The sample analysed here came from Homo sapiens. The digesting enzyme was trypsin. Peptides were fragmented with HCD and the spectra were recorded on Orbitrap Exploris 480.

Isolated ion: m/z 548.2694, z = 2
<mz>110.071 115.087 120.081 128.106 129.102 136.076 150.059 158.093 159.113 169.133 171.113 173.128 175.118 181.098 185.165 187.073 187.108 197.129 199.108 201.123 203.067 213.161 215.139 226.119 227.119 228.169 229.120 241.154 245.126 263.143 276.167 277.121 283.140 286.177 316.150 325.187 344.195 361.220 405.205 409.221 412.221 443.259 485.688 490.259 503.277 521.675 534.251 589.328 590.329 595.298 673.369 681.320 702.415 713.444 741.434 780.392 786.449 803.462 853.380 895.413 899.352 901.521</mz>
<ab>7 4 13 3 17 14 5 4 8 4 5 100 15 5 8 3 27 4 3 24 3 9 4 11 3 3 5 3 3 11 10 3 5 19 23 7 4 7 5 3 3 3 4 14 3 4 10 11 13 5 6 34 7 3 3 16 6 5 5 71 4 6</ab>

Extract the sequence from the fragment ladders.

Precursor at m/z 548.2694 and 2+, hence neutral mass 1094.524 Da.

y series, reading in from the C-terminus, initial value water plus a proton (19.018):
y1 175.118: +156.100 = R
y2 276.167: +101.049 = T
y3 405.205: +129.038 = E
y4 534.251: +129.046 = E
y5 681.320: +147.069 = F
y6 780.392: +99.072 = V
y7 895.413: +115.021 = D
Last y -> MH+ (whole peptide): 200.12 = possibly L/I + S, or T + V (order not shown)

Start at 1.007 (a proton) and follow the b series from the N-terminus:
b2 201.123: +200.116 = possibly L/I + S, or T + V (order not shown)
b3 316.150: +115.027 = D

Result: [gap 200.116]DVFEETR, incomplete where a mass is shown.

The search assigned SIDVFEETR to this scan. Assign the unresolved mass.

200.116 = SI (calculated 200.116)
Calculated mass 1094.524 Da; observed 1094.524 Da.

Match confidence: 0.99
Marked peaks: y1 (175.118), y2 (276.167), y3 (405.205), y4 (534.251), y5 (681.320), y6 (780.392), y7 (895.413), b2 (201.123), b3 (316.150), y1-17 (158.093), a2 (173.128), int(ID) (229.120), imm. F (120.081)